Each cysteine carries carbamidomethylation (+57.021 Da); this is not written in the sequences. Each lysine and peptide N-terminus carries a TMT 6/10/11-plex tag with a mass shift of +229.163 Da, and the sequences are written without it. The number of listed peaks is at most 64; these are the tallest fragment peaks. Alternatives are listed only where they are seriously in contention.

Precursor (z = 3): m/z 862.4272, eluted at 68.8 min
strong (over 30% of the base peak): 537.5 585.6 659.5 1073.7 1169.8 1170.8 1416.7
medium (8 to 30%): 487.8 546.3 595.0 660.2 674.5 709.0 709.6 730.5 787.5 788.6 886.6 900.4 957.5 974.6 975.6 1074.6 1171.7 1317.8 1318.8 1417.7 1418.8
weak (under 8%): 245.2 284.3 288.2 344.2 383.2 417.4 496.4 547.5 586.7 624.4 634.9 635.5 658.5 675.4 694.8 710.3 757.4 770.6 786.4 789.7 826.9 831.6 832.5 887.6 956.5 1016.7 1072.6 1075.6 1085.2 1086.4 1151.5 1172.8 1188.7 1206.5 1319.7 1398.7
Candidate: IEEEDEVDEVPDAVLQEELR
ID confidence: very high, 99%
Mods: only the fixed ones | Explained intensity: 79% | Bonds covered: 13 of 19 | Protein match: Uncharacterized protein (PECAL_2P14220, A0A8J2SBB4) | Observed mass: 2584.260 Da | Order not shown by the fragments: I1-E4, D5-E6, D12-A13, L19-R20
Assigned peaks: 288.2 -> y2, 417.4 -> y3, 487.8 -> b6++, 546.3 -> y4, 547.5 -> y4 iso1, 585.6 -> y10++, 595.0 -> b8++, 634.9 -> y11++, 659.5 -> b9++, 674.5 -> y5, 675.4 -> y5 iso1, 709.0 -> b10++, 730.5 -> b4, 770.6 -> y6-NH3, 787.5 -> y6, 788.6 -> y6 iso1, 886.6 -> y7, 887.6 -> y7 iso1, 900.4 -> b14++, 957.5 -> y8 or b6-NH3, 974.6 -> b6, 975.6 -> b6 iso1, 1072.6 -> y9, 1073.7 -> b7, 1074.6 -> b7 iso1, 1085.2 -> b17++, 1169.8 -> y10, 1170.8 -> y10 iso1, 1188.7 -> b8, 1317.8 -> b9, 1318.8 -> b9 iso1, 1398.7 -> b10-H2O, 1416.7 -> b10, 1417.7 -> b10 iso1

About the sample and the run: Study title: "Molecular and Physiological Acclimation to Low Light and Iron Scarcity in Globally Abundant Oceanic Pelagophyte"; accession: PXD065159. Taxon: Pelagomonas calceolata. Proteolysis: trypsin. How were the spectra acquired? On LTQ Orbitrap Velos, using CID. Fragment tolerance: 0.5 m/z.